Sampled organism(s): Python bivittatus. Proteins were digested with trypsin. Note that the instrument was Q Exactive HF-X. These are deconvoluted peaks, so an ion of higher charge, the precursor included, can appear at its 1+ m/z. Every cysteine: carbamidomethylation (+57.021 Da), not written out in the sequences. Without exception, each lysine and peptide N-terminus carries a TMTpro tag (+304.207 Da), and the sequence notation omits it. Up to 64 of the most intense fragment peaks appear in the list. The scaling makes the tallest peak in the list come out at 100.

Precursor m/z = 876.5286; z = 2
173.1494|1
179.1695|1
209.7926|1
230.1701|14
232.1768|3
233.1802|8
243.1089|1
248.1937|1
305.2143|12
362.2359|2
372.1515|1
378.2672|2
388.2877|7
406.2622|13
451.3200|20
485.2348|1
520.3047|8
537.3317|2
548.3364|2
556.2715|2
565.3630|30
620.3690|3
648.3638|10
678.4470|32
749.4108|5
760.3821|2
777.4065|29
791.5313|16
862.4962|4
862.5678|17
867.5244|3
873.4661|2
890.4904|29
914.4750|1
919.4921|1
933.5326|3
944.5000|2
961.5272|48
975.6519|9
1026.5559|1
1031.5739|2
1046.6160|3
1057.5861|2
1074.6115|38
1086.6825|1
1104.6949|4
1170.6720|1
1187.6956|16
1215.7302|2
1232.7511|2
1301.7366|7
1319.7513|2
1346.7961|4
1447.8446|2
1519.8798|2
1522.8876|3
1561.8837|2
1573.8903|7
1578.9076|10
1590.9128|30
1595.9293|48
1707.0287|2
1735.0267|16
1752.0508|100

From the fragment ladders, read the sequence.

The neutral mass of the precursor (m/z 876.5286, 2+) is 1751.043 Da.

Stepping through the y ions from the C-terminus, beginning from water plus a proton (19.018):
y1 451.3200: +432.3022 = K(+304.21)
y2 565.3630: +114.0430 = N
y3 678.4470: +113.0840 = L/I
y4 791.5313: +113.0843 = L/I
y5 862.5678: +71.0365 = A
y6 975.6519: +113.0841 = L/I
y7 1104.6949: +129.0430 = E
y8 1232.7511: +128.0562 = Q
y9 1346.7961: +114.0450 = N
From the final y ion to the whole peptide (MH+): 405.25 = T with the terminal +304.21

From a start of one proton (1.007), the b ions read from the N-terminal end:
b1 406.2622: +405.2549 = T with the terminal +304.21
b2 520.3047: +114.0425 = N
b3 648.3638: +128.0591 = Q
b4 777.4065: +129.0427 = E
b5 890.4904: +113.0839 = L/I
b6 961.5272: +71.0368 = A
b7 1074.6115: +113.0843 = L/I
b8 1187.6956: +113.0841 = L/I
b9 1301.7366: +114.0410 = N
Subtracting water and the last b ion from MH+: 432.30 = K(+304.21)

The matched peptide is TNQELAIINK, calculated mass 1751.044 Da. The steps do not tell L from I, so the letters chosen there are not shown by the ladders.

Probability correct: 99%
Peak assignments: 243.1089 is internal NQ | 305.2143 is whole tag | 372.1515 is internal NQE | 378.2672 is a1 | 406.2622 is b1 | 451.3200 is y1 | 485.2348 is internal NQEL | 520.3047 is b2 | 548.3364 is y2-NH3 | 565.3630 is y2 | 620.3690 is a3 | 648.3638 is b3 | 678.4470 is y3 | 749.4108 is a4 | 760.3821 is b4-NH3 | 777.4065 is b4 | 791.5313 is y4 | 862.4962 is a5 | 862.5678 is y5 | 867.5244 is p-H2O++ | 873.4661 is b5-NH3 | 890.4904 is b5 | 933.5326 is a6 | 944.5000 is b6-NH3 | 961.5272 is b6 | 975.6519 is y6 | 1046.6160 is a7 | 1057.5861 is b7-NH3 | 1074.6115 is b7 | 1086.6825 is y7-H2O | 1104.6949 is y7 | 1170.6720 is b8-NH3 | 1187.6956 is b8 | 1215.7302 is y8-NH3 | 1232.7511 is y8 | 1301.7366 is b9 | 1346.7961 is y9 | 1752.0508 is p